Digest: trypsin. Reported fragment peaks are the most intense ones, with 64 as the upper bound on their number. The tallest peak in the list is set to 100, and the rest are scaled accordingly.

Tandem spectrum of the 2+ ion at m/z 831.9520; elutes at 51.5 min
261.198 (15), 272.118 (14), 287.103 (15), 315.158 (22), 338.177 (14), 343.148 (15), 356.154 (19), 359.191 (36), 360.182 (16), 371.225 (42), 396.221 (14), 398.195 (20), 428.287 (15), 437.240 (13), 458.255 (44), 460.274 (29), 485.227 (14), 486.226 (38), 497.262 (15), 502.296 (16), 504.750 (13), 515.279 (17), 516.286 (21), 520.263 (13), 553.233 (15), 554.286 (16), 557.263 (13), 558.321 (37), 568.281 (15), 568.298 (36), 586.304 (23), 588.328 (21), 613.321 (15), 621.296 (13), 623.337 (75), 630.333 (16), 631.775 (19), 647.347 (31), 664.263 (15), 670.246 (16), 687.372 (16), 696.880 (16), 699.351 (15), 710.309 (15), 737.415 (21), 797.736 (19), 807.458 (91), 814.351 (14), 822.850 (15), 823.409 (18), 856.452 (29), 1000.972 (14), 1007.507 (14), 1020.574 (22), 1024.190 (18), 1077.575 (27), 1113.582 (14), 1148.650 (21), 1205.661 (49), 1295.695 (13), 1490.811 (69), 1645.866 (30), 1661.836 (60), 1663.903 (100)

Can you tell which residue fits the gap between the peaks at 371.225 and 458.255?
Measured gap 87.030 versus residue mass 87.032: a match to serine (S).

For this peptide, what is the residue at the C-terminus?
Lysine [K].

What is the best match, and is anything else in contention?
TAVVSGAGNVAIYAIEK 0.99

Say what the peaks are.
371.225: b4 | 458.255: b5 | 460.274: y4 | 497.262: b6-H2O | 515.279: b6 | 568.298: b7-H2O | 623.337: y5 | 687.372: y14-H2O 2+ | 737.415: y15-NH3 2+ | 807.458: y7 | 856.452: b10 | 1020.574: y9 | 1077.575: y10 | 1148.650: y11 | 1205.661: y12 | 1490.811: y15